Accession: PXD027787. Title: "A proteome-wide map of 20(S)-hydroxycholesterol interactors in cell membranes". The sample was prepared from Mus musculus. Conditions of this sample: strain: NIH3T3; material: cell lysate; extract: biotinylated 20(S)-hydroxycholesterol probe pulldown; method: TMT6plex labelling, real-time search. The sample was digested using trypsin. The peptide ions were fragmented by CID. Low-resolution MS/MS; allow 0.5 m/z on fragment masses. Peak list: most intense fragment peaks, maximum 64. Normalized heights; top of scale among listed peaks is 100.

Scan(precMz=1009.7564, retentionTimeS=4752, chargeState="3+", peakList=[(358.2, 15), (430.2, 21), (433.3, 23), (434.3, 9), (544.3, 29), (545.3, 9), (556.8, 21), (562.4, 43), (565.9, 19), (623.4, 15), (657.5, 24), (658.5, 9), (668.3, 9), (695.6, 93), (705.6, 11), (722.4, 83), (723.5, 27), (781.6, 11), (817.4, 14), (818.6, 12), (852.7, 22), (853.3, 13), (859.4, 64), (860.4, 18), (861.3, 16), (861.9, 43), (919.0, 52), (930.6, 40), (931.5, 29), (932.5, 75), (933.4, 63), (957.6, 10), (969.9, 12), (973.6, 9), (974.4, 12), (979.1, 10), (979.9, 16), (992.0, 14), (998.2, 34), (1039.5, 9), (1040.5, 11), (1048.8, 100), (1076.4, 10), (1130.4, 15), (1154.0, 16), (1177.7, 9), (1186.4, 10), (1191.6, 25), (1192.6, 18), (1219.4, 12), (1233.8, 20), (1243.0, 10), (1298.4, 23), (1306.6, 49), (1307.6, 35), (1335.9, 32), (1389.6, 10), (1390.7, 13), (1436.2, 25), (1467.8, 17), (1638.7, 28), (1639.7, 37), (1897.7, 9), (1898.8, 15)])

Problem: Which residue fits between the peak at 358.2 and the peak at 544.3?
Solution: Peak-to-peak difference 186.1; matches tryptophan (W), residue mass 186.1.

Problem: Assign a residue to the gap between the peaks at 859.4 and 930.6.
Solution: Delta = 71.2; match: alanine (A) (residue mass 71.0).

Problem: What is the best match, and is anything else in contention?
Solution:
1. (+229.16)-QWLC(+57.02)DGSDDC(+57.02)GDGSDEAAHC(+57.02)EGK(+229.16) (secure)

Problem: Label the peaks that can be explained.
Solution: 358.2 = b1, 430.2 = y5^2, 433.3 = y2, 434.3 = y2 iso1, 544.3 = b2, 545.3 = b2 iso1, 562.4 = y3, 565.9 = y8^2, 623.4 = y9^2, 657.5 = b3, 658.5 = b3 iso1, 695.6 = y11^2, 722.4 = y4, 723.5 = y4 iso1, 781.6 = y13^2, 817.4 = b4, 859.4 = y5, 860.4 = y5 iso1, 919.0 = y15^2, 930.6 = y6, 931.5 = y6 iso1, 932.5 = b5, 1039.5 = y18-H2O^2, 1040.5 = b17-H2O^2, 1048.8 = y18^2, 1076.4 = b7, 1130.4 = y8, 1186.4 = y20^2, 1191.6 = b8, 1192.6 = b8 iso1, 1233.8 = b20^2 or y21-H2O^2, 1243.0 = y21^2, 1298.4 = b21^2, 1306.6 = b9, 1307.6 = b9 iso1, 1335.9 = y22^2, 1389.6 = y11, 1638.7 = b12, 1897.7 = b15

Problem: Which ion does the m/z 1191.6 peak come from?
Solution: The ion observed at m/z 1191.6 is b8. It represents the first 8 residues (QWLCDGSD), charge 1+.